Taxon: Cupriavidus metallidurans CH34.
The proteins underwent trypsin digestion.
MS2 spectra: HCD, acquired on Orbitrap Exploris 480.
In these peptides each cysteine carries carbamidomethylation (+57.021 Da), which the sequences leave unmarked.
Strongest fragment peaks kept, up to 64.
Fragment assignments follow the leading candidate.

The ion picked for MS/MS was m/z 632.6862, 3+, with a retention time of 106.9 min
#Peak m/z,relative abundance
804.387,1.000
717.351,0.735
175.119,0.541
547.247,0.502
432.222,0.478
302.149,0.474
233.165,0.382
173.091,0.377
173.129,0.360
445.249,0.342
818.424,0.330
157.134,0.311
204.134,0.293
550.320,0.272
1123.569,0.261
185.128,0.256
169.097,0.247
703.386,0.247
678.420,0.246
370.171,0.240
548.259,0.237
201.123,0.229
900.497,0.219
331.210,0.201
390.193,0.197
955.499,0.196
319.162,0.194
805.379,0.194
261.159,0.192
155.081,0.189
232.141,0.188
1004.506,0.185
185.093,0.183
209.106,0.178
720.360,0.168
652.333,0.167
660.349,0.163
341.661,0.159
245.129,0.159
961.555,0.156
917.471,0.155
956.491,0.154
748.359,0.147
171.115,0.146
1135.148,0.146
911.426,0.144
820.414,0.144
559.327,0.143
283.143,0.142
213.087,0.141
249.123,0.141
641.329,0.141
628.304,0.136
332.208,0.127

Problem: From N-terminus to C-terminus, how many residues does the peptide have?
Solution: Number of residues: 18.

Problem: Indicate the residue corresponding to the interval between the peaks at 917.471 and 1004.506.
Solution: That is a gap of 87.035, so it matches serine (S) (residue mass 87.032).

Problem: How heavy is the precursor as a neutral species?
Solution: 1895.037 Da, obtained as 3 × (m/z − 1.00728).

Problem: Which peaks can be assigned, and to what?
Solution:
y1 +R 175.119
y2 +G 232.141
y4 +EA 432.222
y5 +D 547.247
y7 +GI 717.351
y8 +S 804.387
y9 +L 917.471
y10 +S 1004.506
b6 678.420

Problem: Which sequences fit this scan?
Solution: KIPPEILTSLSGIDEAGR, high, 99%

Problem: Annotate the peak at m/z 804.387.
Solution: m/z 804.387 is y8: the last 8 residues (SGIDEAGR), charge 1+.

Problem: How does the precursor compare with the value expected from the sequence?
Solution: The m/z calculates to 632.6861, so the error is +0.2 ppm.

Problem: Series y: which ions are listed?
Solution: y1, y2, y4, y5, y7, y8, y9 and y10.